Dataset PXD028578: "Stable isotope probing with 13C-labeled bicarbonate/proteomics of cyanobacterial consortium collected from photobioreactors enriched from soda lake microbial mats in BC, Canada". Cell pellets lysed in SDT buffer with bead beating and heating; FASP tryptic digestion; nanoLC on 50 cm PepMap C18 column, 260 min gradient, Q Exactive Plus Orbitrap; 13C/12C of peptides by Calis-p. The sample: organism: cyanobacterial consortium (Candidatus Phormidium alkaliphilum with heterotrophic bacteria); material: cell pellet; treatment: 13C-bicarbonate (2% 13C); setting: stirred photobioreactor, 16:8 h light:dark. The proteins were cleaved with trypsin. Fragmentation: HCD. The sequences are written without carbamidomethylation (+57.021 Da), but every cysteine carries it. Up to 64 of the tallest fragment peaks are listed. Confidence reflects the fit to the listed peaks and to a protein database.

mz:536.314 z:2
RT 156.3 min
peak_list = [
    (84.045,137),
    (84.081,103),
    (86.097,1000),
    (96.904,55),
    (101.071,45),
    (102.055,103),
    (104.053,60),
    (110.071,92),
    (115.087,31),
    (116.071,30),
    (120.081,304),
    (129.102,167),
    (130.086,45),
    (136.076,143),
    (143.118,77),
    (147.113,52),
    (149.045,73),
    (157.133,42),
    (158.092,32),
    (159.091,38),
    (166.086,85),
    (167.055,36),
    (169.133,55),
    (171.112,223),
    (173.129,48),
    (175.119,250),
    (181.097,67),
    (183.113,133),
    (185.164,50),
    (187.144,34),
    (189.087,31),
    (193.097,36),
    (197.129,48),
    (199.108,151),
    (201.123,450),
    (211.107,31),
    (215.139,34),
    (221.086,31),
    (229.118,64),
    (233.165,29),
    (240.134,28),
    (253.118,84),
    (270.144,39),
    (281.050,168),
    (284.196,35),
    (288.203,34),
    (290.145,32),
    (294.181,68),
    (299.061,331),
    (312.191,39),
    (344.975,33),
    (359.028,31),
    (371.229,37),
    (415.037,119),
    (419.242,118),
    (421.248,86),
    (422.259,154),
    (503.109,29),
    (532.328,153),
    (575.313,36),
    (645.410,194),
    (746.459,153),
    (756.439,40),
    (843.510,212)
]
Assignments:
y1 +R 175.119
y3 +LM 419.242
y4 +L 532.328
y5 +I 645.410
y6 +T 746.459
y7 +P 843.510
y7^2+ 422.259
b2 +EV 229.118
y1-NH3 158.092
b2-H2O 211.107
a1 102.055
a2 201.123
int. VP-CO 169.133
int. PT-CO 171.112
int. PT-H2O 181.097
int. TI-CO 187.144
int. VP 197.129
int. PT 199.108
int. TI 215.139
int. PTI-H2O 294.181
int. PTI 312.191
imm E-H2O 84.045
imm L/I 86.097
imm M 104.053
Plausible peptides:
1) EVPTILLMR (prob. 0.99)
Backbone bonds with an ion: 6 of 8; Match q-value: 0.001; Order not fixed by the main ion series: E1-V2, L7-M8